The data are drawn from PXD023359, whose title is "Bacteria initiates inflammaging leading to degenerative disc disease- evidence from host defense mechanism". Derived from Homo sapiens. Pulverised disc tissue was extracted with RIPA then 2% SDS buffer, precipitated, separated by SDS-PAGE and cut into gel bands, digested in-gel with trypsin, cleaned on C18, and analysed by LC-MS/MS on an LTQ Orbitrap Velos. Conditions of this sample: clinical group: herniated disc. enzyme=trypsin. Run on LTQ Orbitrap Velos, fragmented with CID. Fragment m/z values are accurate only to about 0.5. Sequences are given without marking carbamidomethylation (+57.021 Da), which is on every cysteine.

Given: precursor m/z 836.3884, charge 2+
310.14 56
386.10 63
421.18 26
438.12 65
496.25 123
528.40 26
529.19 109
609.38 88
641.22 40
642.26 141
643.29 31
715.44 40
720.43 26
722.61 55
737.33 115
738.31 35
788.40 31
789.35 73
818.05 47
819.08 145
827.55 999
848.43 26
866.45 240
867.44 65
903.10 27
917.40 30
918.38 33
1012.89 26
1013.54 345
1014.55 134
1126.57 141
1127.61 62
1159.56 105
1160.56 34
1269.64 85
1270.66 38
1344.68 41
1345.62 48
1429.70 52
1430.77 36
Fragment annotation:
ion	m/z
y2 +YK	310.14
y4 +GE	496.25
y5 +L	609.38
y6 +Q	737.33
y7 +E	866.45
y8 +F	1013.54
y9 +L	1126.57
y10 +E[Methyl]	1269.64
y11 +C	1429.70
y11^2+	715.44
y3-18	421.18
y6-17	720.43
y7-18	848.43
b3-17	386.10
b4-17	529.19
b5-18	641.22
b5-17	642.26
b6-18	788.40
b6-17	789.35
b7-18	917.40
b7-17	918.38
b9-17	1159.56
b11-18	1344.68
b11-17	1345.62
prec-18^2+	827.55
b5-17 isotope	643.29
y6 isotope	738.31
y7 isotope	867.44
y8 isotope	1014.55
y9 isotope	1127.61
b9-17 isotope	1160.56
y10 isotope	1270.66
y11 isotope	1430.77
Best candidate: QNCE[Methyl]LFEQLGEYK
Probability: 90%
Other contenders: nothing close
Mods: methylation on E4; Elemental formula: C73H110N18O25S; Precursor mass error: +0.7 ppm; Explained intensity: 90%; Backbone bonds with an ion: 9 of 12; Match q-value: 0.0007; Organism: Homo sapiens; Observed mass: 1670.762 Da; Residues the ladder does not order: Q1-N2, G10-E11, Y12-K13